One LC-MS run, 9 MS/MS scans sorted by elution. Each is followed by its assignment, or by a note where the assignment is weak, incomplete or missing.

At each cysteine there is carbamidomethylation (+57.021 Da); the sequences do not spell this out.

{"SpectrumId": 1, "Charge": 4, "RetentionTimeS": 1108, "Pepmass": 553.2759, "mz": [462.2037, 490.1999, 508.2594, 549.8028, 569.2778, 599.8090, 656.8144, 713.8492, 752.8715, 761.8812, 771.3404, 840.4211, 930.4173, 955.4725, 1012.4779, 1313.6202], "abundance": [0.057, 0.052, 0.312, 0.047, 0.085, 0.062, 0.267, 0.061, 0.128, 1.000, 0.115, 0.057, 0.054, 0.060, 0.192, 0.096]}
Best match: VVDAM[Oxidation]GVPIDGKGALSDHEQR
Reliability: 90%
Explained intensity: 82%
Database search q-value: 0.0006
Annotated peaks:
569.2778  y4
771.3404  y6
1012.4779  y9
656.8144  y12²⁺
761.8812  y14²⁺
508.2594  y14³⁺
599.8090  b12²⁺
752.8715  y14-H2O²⁺

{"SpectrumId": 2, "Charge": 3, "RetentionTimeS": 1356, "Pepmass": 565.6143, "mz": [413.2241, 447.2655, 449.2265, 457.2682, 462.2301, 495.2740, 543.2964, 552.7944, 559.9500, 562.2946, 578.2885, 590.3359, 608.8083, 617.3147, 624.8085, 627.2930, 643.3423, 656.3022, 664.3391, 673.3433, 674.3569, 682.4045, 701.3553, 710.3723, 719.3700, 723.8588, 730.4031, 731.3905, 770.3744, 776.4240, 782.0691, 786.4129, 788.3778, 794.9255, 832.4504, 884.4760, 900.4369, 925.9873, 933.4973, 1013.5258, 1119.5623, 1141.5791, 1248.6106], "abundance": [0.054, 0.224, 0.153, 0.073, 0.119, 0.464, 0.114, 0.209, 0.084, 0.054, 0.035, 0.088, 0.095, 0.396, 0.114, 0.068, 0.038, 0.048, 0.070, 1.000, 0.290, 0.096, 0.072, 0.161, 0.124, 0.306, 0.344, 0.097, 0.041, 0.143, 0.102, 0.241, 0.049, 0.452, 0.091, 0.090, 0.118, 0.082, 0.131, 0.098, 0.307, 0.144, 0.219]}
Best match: TFTPEGETLEKWEK
Reliability: 99%
Explained intensity: 44%
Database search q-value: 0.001
Annotated peaks:
462.2301  y3
590.3359  y4
719.3700  y5
832.4504  y6
933.4973  y7
1119.5623  y9
1248.6106  y10
624.8085  y10²⁺
673.3433  y11²⁺
449.2265  y11³⁺
723.8588  y12²⁺
617.3147  b11²⁺
701.3553  y5-H2O
664.3391  y11-H2O²⁺
788.3778  y13-H2O²⁺

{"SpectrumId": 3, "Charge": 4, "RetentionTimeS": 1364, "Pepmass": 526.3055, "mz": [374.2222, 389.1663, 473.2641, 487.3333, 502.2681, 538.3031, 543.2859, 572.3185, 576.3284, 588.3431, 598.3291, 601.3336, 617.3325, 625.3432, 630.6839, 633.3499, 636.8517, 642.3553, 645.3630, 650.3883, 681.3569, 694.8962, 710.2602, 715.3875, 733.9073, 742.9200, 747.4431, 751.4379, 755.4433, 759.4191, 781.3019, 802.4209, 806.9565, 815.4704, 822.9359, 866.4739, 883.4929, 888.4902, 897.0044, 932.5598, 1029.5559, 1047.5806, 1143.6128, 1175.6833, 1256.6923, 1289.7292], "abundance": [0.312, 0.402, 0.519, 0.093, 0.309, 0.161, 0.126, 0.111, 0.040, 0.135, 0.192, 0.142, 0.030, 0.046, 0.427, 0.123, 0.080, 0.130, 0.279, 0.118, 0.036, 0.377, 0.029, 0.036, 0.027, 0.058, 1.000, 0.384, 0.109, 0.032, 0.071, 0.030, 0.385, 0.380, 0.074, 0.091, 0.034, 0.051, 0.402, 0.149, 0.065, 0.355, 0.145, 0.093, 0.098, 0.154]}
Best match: LVPYQIVNKDGKPYIQVK
Reliability: 99%
Explained intensity: 78%
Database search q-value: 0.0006
Annotated peaks:
487.3333  y4
650.3883  y5
747.4431  y6
374.2222  y6²⁺
932.5598  y8
1047.5806  y9
1175.6833  y10
588.3431  y10²⁺
1289.7292  y11
645.3630  y11²⁺
694.8962  y12²⁺
751.4379  y13²⁺
815.4704  y14²⁺
897.0044  y15²⁺
598.3291  y15³⁺
630.6839  y16³⁺
473.2641  y16⁴⁺
601.3336  b5
633.3499  y5-NH3
1029.5559  y9-H2O
636.8517  y11-NH3²⁺
742.9200  y13-NH3²⁺
806.9565  y14-NH3²⁺
888.4902  y15-NH3²⁺
502.2681  PYQI internal

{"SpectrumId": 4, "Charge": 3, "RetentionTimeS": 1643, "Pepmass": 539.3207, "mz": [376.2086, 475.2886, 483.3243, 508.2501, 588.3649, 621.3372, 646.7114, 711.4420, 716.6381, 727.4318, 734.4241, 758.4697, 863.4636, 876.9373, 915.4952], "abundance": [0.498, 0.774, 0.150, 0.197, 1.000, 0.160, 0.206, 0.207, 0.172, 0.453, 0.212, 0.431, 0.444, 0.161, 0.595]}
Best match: MKKSIETPLLLNTK
Reliability: 60%
Lower-ranked matches: none of these, probability 40%
Annotated peaks:
475.2886  y4
588.3649  b5
915.4952  b8

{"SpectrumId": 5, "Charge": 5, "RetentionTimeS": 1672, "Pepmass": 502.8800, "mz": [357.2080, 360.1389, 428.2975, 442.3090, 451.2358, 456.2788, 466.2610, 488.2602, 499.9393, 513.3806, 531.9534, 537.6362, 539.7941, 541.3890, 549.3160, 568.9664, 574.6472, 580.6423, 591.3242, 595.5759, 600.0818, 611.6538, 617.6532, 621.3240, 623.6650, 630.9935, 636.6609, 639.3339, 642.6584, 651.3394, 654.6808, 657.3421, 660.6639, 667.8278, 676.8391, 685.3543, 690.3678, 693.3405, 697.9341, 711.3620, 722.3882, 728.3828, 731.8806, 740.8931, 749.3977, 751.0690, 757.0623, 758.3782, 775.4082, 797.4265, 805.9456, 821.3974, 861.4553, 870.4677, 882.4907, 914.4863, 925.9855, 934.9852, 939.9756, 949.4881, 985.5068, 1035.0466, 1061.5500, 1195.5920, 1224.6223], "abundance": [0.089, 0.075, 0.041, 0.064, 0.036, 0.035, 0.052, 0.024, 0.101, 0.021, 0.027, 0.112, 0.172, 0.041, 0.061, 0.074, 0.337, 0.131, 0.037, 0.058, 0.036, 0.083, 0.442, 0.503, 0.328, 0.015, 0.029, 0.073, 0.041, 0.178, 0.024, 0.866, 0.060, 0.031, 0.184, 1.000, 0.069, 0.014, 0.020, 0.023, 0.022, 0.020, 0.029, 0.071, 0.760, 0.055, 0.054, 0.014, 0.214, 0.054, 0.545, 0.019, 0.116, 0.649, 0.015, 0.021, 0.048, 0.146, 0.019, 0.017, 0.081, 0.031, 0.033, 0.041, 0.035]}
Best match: IKSLVTEELKQYFRPEFLNR
Reliability: 99%
Explained intensity: 76%
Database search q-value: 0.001
Annotated peaks:
549.3160  y4
775.4082  y6
466.2610  y7²⁺
539.7941  y8²⁺
621.3240  y9²⁺
685.3543  y10²⁺
749.3977  y11²⁺
499.9393  y11³⁺
805.9456  y12²⁺
537.6362  y12³⁺
870.4677  y13²⁺
580.6423  y13³⁺
934.9852  y14²⁺
623.6650  y14³⁺
985.5068  y15²⁺
657.3421  y15³⁺
1035.0466  y16²⁺
690.3678  y16³⁺
757.0623  y18³⁺
442.3090  b4
758.3782  y6-NH3
914.4863  y7-NH3
1061.5500  y8-NH3
1224.6223  y9-NH3
676.8391  y10-NH3²⁺
740.8931  y11-NH3²⁺
797.4265  y12-NH3²⁺
861.4553  y13-H2O²⁺
925.9855  y14-H2O²⁺
882.4907  b8-H2O
360.1389  TEE internal

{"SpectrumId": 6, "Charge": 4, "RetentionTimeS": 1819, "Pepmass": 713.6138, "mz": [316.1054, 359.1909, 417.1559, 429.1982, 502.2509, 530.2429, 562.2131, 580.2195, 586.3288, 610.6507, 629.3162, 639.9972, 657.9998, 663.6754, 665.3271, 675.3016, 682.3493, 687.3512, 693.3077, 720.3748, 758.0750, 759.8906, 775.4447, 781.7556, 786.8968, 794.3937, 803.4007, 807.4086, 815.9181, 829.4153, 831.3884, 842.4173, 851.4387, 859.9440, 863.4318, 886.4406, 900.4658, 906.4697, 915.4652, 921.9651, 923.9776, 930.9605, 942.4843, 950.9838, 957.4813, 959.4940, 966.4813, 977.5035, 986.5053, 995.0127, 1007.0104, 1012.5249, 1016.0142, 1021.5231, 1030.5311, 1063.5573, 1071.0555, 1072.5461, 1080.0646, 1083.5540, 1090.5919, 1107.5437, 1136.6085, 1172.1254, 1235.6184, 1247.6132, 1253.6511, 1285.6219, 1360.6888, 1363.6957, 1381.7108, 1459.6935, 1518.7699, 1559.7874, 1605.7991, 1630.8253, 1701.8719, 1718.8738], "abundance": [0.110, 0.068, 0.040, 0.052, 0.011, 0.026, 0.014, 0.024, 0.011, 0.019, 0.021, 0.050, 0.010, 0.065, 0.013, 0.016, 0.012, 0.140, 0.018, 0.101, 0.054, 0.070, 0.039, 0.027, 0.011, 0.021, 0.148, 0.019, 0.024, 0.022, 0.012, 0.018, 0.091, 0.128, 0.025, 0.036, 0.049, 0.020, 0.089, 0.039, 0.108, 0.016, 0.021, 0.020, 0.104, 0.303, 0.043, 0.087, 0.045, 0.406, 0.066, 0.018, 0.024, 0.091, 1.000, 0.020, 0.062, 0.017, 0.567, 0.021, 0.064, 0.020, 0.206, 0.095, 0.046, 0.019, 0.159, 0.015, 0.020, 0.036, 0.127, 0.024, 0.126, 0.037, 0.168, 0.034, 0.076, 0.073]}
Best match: YTDEALVAAAQLSHQYISDRFLPDK
Reliability: 99%
Explained intensity: 82%
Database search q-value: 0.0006
Annotated peaks:
359.1909  y3
775.4447  y6
977.5035  y8
1090.5919  y9
1253.6511  y10
1381.7108  y11
1518.7699  y12
759.8906  y12²⁺
1605.7991  y13
803.4007  y13²⁺
1718.8738  y14
859.9440  y14²⁺
923.9776  y15²⁺
959.4940  y16²⁺
639.9972  y16³⁺
995.0127  y17²⁺
663.6754  y17³⁺
1030.5311  y18²⁺
687.3512  y18³⁺
1080.0646  y19²⁺
720.3748  y19³⁺
1136.6085  y20²⁺
758.0750  y20³⁺
1172.1254  y21²⁺
781.7556  y21³⁺
580.2195  b5
693.3077  b6
1363.6957  y11-H2O
682.3493  y11-H2O²⁺
794.3937  y13-H2O²⁺
1701.8719  y14-NH3
851.4387  y14-NH3²⁺
915.4652  y15-NH3²⁺
950.9838  y16-NH3²⁺
986.5053  y17-NH3²⁺
1021.5231  y18-H2O²⁺
1071.0555  y19-H2O²⁺
562.2131  b5-H2O
675.3016  b6-H2O
429.1982  DEAL internal

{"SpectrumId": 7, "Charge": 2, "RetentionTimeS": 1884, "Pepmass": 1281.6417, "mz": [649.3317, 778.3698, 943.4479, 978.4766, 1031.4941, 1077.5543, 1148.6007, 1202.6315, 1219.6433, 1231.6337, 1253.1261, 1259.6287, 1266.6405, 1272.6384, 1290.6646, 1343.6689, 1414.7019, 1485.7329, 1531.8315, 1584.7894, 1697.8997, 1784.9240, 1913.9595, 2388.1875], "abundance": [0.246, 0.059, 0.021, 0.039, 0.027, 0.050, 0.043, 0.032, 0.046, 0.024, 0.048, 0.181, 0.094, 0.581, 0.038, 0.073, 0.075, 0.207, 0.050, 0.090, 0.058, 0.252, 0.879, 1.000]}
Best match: LRYTDESLVAAAQLSYQYISDR
Reliability: 90%
Explained intensity: 91%
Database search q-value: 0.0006
Annotated peaks:
1031.4941  y8
1272.6384  y10
1343.6689  y11
1414.7019  y12
1485.7329  y13
1584.7894  y14
1697.8997  y15
1784.9240  y16
1913.9595  y17
649.3317  b5
778.3698  b6
978.4766  b8
1077.5543  b9
1148.6007  b10
1219.6433  b11
1290.6646  b12
1531.8315  b14
2388.1875  b21

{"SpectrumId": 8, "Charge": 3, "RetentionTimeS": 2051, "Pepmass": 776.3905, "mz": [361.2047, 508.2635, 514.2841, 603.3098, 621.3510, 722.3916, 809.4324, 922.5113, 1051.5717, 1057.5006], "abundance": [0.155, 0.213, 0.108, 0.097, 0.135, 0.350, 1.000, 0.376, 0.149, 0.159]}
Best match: LTELGYQLDDEQLSTIFWR
Reliability: 90%
Explained intensity: 85%
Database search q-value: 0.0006
Annotated peaks:
361.2047  y2
508.2635  y3
621.3510  y4
722.3916  y5
809.4324  y6
922.5113  y7
514.2841  b5

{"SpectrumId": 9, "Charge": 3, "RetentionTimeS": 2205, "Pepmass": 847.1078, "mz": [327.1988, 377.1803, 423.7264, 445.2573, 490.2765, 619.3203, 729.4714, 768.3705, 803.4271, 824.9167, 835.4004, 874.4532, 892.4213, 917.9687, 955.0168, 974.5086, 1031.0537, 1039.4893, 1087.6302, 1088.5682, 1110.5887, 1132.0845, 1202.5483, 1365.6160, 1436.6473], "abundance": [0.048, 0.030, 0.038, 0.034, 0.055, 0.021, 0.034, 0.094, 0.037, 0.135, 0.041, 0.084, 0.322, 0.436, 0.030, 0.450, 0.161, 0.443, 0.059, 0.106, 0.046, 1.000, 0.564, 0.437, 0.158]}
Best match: YLSDILSVLALTMSADGERESLR
Reliability: 90%
Explained intensity: 51%
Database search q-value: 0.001
Annotated peaks:
423.7264  y7²⁺
768.3705  y14²⁺
824.9167  y15²⁺
874.4532  y16²⁺
917.9687  y17²⁺
974.5086  y18²⁺
1031.0537  y19²⁺
1088.5682  y20²⁺
1132.0845  y21²⁺
Likely co-fragmented peptide: ALAAYYFGSEEAMIR, 2+, precursor 846.41. Ions: y4 490.2765, y5 619.3203, y7 835.4004, y8 892.4213, y9 1039.4893, y10 1202.5483, y11 1365.6160, y12 1436.6473

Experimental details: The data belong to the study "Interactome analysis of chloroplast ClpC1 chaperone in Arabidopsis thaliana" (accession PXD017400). Organism of origin: Arabidopsis thaliana. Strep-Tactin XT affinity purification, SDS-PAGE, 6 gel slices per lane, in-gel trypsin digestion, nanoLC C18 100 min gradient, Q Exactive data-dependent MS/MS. Digestion of the proteins employed trypsin. MS instrument: Q Exactive.